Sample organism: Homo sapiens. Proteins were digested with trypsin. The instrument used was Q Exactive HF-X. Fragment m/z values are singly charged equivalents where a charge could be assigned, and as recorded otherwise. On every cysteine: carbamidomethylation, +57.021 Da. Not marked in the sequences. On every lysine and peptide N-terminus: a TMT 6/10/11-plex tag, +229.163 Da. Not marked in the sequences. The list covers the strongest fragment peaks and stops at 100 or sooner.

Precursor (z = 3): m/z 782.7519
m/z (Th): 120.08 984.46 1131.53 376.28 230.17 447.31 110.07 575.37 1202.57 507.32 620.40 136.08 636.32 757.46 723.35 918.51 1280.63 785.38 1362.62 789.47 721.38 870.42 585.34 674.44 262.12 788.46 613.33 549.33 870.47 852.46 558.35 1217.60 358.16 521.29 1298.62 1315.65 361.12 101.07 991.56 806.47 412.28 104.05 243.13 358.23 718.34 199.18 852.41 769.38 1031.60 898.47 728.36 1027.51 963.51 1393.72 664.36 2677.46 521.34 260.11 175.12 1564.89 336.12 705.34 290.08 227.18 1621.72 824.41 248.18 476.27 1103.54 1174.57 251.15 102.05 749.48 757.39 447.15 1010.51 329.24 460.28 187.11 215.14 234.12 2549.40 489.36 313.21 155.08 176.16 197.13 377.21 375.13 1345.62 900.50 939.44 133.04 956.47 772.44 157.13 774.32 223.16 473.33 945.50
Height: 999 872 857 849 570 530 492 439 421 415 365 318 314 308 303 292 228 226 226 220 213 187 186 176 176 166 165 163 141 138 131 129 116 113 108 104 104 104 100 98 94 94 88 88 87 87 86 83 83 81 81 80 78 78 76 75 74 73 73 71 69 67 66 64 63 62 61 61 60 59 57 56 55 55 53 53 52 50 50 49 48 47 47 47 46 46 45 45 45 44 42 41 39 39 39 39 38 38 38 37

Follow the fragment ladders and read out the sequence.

The precursor at m/z 782.7519 with charge 3+ has a neutral mass of 2345.234 Da.

The y ladder begins at 19.018 (water plus a proton) and is read from the C-terminus:
y1 376.28: +357.26 = K(+229.16)
y2 447.31: +71.03 = A
y3 575.37: +128.06 = Q
y4 674.44: +99.07 = V
y5 789.47: +115.03 = D
y6 918.51: +129.04 = E
y7 1031.60: +113.09 = L/I
Step from the last y ion to MH+: 1314.64 = a stretch of undetermined residues

b series (read from the N-terminus; start 1.007, a proton):
b1 358.23: +357.22 = Q with the terminal +229.16
b2 521.29: +163.06 = Y
b3 636.32: +115.03 = a gap consistent with D
b4 723.35: +87.03 = S
b5 870.42: +147.07 = F
b6 984.46: +114.04 = N
b7 1131.53: +147.07 = F
b8 1202.57: +71.04 = A
b9 1315.65: +113.08 = L/I

Sequence with mass gaps: QY{115.03}SFNFALLEDVQAK. Mass does not tell L from I, so L stands for either.

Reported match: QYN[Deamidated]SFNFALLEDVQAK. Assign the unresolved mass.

- N[Deamidated]: calculated 115.027, observed 115.03
The peptide's calculated mass is 2345.231 Da.

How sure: confident, 99%
Assignments:
mz,ion
376.28,y1
447.31,y2
575.37,y3
674.44,y4
789.47,y5
918.51,y6
1031.60,y7
358.23,b1
521.29,b2
636.32,b3
723.35,b4
870.42,b5
984.46,b6
1131.53,b7
1202.57,b8
1315.65,b9
558.35,y3-NH3
772.44,y5-NH3
900.50,y6-H2O
705.34,b4-H2O
852.41,b5-H2O
1298.62,b9-NH3
956.47,a6
1103.54,a7
1174.57,a8
199.18,int LL-CO
215.14,int LE-CO
227.18,int LL
234.12,int FN-CO
243.13,int LE
262.12,int FN
358.16,int LED
101.07,imm. Q
102.05,imm. E
120.08,imm. F
136.08,imm. Y
230.17,cleaved tag